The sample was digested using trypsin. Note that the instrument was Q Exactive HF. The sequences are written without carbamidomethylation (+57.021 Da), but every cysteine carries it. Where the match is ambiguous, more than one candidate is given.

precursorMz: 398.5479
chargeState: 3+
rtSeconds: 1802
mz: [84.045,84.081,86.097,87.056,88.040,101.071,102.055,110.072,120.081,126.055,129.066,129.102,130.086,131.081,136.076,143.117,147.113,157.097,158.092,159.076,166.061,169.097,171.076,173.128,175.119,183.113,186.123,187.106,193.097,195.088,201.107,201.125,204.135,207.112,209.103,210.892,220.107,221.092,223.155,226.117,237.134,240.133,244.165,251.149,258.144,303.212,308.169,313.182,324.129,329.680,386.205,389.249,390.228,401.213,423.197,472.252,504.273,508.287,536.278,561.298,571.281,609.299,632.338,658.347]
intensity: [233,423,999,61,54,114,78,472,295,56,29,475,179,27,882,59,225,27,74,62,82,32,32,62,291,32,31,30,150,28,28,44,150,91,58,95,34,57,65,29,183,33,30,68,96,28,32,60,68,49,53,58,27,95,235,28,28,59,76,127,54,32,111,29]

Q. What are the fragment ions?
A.
- y_1, 147.113
- y_5, 561.298
- y_6, 658.347
- y_6²⁺, 329.680
- b_2, 237.134
- b_3, 308.169
- b_4, 423.197
- b_5, 536.278
- y_1-H2O, 129.102
- y_1-NH3, 130.086
- y_2-NH3, 258.144
- y_3-NH3, 386.205
- a_5, 508.287
- internal HAD, 324.129
- imm. Q-NH3, 84.045
- imm. K-NH3, 84.081
- imm. L/I, 86.097
- imm. D, 88.040
- imm. Q, 101.071
- imm. H, 110.072

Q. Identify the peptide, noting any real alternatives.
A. VHADIPSAQQK (confident, 99%)

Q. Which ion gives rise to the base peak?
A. m/z 86.097 represents imm. L/I, namely the immonium ion of leucine or isoleucine.

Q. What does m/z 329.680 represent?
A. m/z 329.680 = y_6²⁺; the last 6 residues (PSAQQK), charge 2+.